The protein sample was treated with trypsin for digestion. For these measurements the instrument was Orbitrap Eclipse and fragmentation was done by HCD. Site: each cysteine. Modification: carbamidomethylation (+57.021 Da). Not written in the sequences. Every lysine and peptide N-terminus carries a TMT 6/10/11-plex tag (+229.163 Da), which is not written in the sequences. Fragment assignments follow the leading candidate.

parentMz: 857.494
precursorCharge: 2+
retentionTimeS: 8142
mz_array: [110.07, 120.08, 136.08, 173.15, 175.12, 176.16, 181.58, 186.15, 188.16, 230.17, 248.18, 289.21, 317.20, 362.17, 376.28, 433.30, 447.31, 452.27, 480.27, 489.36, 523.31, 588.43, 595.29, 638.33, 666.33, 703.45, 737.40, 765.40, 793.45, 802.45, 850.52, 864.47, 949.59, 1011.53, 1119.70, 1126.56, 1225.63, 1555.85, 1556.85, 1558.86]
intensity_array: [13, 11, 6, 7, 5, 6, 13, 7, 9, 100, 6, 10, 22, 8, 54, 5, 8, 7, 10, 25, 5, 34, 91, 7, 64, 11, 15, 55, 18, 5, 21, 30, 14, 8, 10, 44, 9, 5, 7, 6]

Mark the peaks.
120.08 (immonium F), 136.08 (immonium Y), 230.17 (tag ion), 289.21 (a1), 317.20 (b1), 362.17 (int VFD), 376.28 (y1), 452.27 (a2), 480.27 (b2), 489.36 (y2), 588.43 (y3), 595.29 (b3), 638.33 (a4), 666.33 (b4), 703.45 (y4), 737.40 (a5), 765.40 (b5), 850.52 (y5), 864.47 (b6), 949.59 (y6), 1011.53 (b7), 1119.70 (y8), 1126.56 (b8), 1225.63 (b9)

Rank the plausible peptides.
{"SYDAVVFDVLK": "very high, 99%"}

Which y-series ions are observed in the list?
y1, y2, y3, y4, y5, y6 and y8.